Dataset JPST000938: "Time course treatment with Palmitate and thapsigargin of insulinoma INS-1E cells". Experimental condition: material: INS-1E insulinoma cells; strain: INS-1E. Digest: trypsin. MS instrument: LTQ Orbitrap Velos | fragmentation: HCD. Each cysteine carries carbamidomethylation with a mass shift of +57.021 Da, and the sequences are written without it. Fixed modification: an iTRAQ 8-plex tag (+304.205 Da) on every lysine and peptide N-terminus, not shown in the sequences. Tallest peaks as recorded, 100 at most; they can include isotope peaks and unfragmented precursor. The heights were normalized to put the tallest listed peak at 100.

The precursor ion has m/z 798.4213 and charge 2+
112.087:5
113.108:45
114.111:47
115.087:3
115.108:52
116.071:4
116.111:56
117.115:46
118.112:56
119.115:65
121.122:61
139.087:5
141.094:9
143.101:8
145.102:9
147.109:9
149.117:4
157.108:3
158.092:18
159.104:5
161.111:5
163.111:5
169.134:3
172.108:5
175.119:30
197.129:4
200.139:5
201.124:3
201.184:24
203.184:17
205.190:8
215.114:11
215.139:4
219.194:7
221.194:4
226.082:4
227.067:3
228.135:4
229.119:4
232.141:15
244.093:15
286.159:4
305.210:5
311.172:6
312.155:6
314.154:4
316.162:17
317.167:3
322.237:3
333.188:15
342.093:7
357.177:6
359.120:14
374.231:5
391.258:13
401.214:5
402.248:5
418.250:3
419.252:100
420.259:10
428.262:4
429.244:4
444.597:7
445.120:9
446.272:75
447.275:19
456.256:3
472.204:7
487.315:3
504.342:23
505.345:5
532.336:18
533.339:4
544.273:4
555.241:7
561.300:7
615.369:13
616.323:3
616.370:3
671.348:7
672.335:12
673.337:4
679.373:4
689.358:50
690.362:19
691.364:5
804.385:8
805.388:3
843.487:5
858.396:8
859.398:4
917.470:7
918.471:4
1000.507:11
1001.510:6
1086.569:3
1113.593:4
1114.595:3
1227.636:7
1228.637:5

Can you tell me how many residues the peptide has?
Residue count: 11.

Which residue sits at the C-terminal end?
The residue is arginine (R).

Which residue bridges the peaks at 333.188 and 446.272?
The difference is 113.084, which corresponds to leucine or isoleucine (L/I), residue mass 113.084.

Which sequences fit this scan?
NIM[Oxidation]LDQDITGR, 0.99

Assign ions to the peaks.
175.119 → y1
232.141 → y2
333.188 → y3
446.272 → y4
561.300 → y5
689.358 → y6
804.385 → y7
917.470 → y8
419.252 → b1
532.336 → b2
679.373 → b3
157.108 → y1-H2O
158.092 → y1-NH3
215.114 → y2-NH3
316.162 → y3-NH3
428.262 → y4-H2O
429.244 → y4-NH3
544.273 → y5-NH3
671.348 → y6-H2O
672.335 → y6-NH3
1000.507 → y9-CH4SO
1113.593 → y10-CH4SO
615.369 → b3-CH4SO
843.487 → b5-CH4SO
1086.569 → b7-CH4SO
391.258 → a1
504.342 → a2
197.129 → internal-IT-H2O
201.124 → internal-LD-CO
215.139 → internal-IT
229.119 → internal-LD
244.093 → internal-DQ
357.177 → internal-LDQ
359.120 → internal-DQD
472.204 → internal-LDQD
112.087 → immonium R-NH3
305.210 → tag ion
113.108 → reporter
114.111 → reporter
115.108 → reporter
116.111 → reporter
117.115 → reporter
118.112 → reporter
119.115 → reporter
121.122 → reporter
317.167 → y3-NH3 M+1
420.259 → b1 M+1
447.275 → y4 M+1
505.345 → a2 M+1
533.339 → b2 M+1
616.370 → b3-CH4SO M+1
673.337 → y6-NH3 M+1
690.362 → y6 M+1
691.364 → y6 M+2
805.388 → y7 M+1
918.471 → y8 M+1
1001.510 → y9-CH4SO M+1
1114.595 → y10-CH4SO M+1

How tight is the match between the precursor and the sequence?
With a calculated m/z of 798.4219, the error comes to -0.7 ppm.

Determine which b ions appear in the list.
b1, b2 and b3.

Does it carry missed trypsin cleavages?
Zero missed sites.

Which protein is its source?
Dystonin (Dst, A0A8I5ZQD4, Rattus norvegicus), residues 4293 to 4303; the same sequence is also encoded elsewhere (other genes: 1).